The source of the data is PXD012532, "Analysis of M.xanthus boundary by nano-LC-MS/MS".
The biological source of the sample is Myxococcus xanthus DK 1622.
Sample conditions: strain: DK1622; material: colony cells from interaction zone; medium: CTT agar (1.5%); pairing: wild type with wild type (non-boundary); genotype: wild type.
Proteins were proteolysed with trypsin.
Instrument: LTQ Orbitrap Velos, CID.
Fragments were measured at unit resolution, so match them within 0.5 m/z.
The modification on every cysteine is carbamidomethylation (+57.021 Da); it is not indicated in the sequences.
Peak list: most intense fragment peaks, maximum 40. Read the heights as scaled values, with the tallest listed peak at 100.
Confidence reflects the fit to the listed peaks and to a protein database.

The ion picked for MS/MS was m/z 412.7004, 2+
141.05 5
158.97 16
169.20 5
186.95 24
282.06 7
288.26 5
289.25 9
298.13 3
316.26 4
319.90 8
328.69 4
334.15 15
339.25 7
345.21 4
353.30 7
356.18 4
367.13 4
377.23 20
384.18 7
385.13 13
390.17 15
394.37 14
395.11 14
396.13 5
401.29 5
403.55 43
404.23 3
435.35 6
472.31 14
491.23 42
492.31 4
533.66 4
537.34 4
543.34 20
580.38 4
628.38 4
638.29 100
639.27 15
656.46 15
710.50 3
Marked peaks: {"y3": 390.17, "y4": 491.23, "y5": 638.29, "b2": 186.95, "b3": 334.15, "precursor-18^2": 403.55, "y5+i": 639.27}
Leading candidate: DAFTGWK
Conf.: 98%
Formula: C39H53N9O11
Calculated monoisotopic mass: 823.3865 Da
Precursor mass error: -0.3 ppm
Share of listed intensity explained: 50%
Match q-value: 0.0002
Taxon: Myxococcus xanthus
Neutral mass: 823.386 Da
Residues the ladder does not order: D1-A2, G5-K7